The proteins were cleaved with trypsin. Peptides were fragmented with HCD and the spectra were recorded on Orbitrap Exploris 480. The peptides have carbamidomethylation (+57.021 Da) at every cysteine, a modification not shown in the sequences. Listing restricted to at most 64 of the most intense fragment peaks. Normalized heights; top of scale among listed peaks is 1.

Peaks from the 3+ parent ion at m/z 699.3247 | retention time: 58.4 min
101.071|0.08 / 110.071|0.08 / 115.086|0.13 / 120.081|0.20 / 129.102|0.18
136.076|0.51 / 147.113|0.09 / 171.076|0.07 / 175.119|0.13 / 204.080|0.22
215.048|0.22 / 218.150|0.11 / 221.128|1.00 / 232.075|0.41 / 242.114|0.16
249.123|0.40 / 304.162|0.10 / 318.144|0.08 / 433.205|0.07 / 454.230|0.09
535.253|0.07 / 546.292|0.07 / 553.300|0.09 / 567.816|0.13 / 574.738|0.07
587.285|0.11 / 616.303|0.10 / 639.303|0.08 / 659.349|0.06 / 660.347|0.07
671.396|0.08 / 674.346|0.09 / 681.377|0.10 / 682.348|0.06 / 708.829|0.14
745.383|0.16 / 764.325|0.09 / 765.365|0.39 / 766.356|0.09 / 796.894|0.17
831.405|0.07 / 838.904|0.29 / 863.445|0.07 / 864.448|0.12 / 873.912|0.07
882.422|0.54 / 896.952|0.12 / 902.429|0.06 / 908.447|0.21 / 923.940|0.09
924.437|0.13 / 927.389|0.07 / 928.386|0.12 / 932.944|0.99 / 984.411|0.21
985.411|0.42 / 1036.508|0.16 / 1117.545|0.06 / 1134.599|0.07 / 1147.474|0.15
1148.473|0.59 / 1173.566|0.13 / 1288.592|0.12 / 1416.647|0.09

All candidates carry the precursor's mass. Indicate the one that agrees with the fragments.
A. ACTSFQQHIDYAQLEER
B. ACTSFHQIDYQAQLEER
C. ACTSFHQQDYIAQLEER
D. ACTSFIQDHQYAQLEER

ACTSFIQDHQYAQLEER, candidate D. A count of matched b and y ions gives 12 for A, 12 for B, 11 for C and 18 for D.

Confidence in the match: confident
Peak annotations: 175.12 [y1]; 304.16 [y2]; 433.21 [y3]; 546.29 [y4]; 674.35 [y5]; 745.38 [y6]; 908.45 [y7]; 1036.51 [y8]; 1173.57 [y9]; 587.29 [y9^2+]; 1288.59 [y10]; 1416.65 [y11]; 708.83 [y11^2+]; 765.37 [y12^2+]; 838.90 [y13^2+]; 882.42 [y14^2+]; 932.94 [y15^2+]; 232.08 [b2]; 873.91 [y14-NH3^2+]; 923.94 [y15-H2O^2+]; 924.44 [y15-NH3^2+]; 204.08 [a2]; 101.07 [immonium Q]; 110.07 [immonium H]; 120.08 [immonium F]; 136.08 [immonium Y]
Likely co-fragmented peptide: TFYGYNDMADAK, 2+, precursor 698.30. Ions: 147.11 [y1]; 218.15 [y2]; 249.12 [b2]; 535.25 [y5]; 764.33 [y7]; 927.39 [y8]; 984.41 [y9]; 1147.47 [y10]